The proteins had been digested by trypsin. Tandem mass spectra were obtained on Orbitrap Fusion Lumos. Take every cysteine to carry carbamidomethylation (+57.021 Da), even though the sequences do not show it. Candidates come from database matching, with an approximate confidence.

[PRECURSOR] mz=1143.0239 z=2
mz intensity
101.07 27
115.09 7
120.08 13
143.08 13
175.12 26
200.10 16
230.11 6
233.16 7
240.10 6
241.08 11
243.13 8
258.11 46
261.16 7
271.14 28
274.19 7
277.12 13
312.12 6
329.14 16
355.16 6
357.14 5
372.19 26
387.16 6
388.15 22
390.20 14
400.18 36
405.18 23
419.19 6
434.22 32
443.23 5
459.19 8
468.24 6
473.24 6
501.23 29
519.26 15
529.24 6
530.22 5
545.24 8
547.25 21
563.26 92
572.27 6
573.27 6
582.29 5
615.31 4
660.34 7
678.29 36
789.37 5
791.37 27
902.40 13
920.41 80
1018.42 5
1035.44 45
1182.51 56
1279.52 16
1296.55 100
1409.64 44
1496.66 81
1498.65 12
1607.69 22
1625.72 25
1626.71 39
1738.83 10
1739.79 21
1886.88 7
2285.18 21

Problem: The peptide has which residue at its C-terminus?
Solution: R (arginine).

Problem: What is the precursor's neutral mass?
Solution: 2284.033 Da, found by subtracting 1.00728 from the m/z and multiplying the difference by 2.

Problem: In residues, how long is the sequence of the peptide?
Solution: 19 residues in total.

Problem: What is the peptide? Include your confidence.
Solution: {"AAQEFLESLNFDEIDECVR": "99%"}

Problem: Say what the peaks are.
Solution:
175.12	y1
274.19	y2
434.22	y3
563.26	y4
678.29	y5
791.37	y6
920.41	y7
1035.44	y8
1182.51	y9
1296.55	y10
1409.64	y11
1496.66	y12
1625.72	y13
143.08	b2
271.14	b3
400.18	b4
547.25	b5
660.34	b6
789.37	b7
545.24	y4-H2O
902.40	y7-H2O
1018.42	y8-NH3
1279.52	y10-NH3
1607.69	y13-H2O
529.24	b5-H2O
530.22	b5-NH3
115.09	a2
372.19	a4
519.26	a5
200.10	internal-AQ
230.11	internal-QE-CO
233.16	internal-FL-CO
240.10	internal-QE-H2O
243.13	internal-LE
258.11	internal-QE
261.16	internal-FL
277.12	internal-EF
329.14	internal-AQE
387.16	internal-QEF-H2O
390.20	internal-EFL
405.18	internal-QEF
101.07	imm. Q
120.08	imm. F

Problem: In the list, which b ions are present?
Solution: b2, b3, b4, b5, b6 and b7.

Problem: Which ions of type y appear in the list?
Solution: y1, y2, y3, y4, y5, y6, y7, y8, y9, y10, y11, y12 and y13.

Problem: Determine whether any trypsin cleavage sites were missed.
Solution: The peptide contains none.